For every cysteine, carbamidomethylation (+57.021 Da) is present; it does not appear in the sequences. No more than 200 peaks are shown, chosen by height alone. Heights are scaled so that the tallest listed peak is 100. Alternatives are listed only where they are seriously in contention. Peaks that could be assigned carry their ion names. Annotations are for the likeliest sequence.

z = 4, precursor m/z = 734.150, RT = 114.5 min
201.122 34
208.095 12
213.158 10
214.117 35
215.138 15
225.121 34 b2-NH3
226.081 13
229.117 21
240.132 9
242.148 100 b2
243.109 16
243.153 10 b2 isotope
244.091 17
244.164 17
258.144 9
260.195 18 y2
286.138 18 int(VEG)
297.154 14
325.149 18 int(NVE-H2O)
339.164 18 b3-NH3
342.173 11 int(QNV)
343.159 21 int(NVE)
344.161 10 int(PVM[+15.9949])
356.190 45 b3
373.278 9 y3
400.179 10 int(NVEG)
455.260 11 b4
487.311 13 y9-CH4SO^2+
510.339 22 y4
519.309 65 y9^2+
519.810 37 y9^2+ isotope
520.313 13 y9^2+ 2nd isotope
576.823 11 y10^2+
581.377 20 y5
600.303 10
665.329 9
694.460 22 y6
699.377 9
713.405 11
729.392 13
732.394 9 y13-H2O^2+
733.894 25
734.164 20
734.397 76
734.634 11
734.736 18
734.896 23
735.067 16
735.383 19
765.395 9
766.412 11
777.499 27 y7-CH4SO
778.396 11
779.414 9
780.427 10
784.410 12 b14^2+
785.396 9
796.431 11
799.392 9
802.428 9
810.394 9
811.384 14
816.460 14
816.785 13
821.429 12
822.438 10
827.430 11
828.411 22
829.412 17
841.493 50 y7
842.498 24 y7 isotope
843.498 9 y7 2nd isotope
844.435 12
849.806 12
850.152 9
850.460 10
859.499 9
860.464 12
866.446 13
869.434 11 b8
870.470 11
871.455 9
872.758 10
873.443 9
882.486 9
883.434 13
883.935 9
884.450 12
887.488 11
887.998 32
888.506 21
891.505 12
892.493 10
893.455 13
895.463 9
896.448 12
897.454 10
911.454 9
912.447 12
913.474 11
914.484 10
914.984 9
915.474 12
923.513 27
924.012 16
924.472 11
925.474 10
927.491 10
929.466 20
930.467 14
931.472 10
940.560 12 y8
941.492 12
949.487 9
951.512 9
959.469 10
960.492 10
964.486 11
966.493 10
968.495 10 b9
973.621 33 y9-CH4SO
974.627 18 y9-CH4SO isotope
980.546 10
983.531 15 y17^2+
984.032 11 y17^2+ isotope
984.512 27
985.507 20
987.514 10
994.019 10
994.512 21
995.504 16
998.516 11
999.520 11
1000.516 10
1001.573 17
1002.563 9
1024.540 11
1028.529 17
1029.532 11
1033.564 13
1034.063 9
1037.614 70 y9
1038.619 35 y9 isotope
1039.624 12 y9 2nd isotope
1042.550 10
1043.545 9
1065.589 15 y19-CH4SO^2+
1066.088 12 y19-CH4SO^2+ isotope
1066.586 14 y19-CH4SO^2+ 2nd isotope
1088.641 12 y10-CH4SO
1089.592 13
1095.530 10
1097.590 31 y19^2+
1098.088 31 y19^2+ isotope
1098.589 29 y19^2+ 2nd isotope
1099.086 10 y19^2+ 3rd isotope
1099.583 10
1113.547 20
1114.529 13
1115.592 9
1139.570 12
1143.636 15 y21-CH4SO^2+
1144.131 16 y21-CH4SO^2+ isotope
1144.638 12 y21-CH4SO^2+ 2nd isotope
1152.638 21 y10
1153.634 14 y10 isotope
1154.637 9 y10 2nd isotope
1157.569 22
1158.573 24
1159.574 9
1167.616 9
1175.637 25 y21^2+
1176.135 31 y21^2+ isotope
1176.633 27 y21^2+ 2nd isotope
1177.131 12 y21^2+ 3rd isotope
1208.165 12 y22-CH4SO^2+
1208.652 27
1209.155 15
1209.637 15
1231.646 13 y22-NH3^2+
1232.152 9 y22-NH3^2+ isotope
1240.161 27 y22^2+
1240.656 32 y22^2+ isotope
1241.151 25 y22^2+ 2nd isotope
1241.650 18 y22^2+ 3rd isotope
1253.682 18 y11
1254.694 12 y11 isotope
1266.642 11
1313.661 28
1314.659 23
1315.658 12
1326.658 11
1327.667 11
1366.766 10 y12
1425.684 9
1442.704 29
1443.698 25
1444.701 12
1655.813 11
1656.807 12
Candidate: IQNVEGVEVTRINDLTDPVM[+15.9949]LAHLLK
Confidence in the match: almost certain
Calculated mass: 2932.5692 Da | Bonds covered: 18 of 25 | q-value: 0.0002 | Stretches of unproven order: I1-Q2, G6-V7, T10-D14, L25-K26

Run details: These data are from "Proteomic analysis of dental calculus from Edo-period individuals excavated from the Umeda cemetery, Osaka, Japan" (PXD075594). Conditions of this sample: organism: Homo sapiens; material: dental calculus (archaeological). Proteins were subjected to digestion with trypsin. For these measurements the instrument was Q Exactive Plus and fragmentation was done by HCD.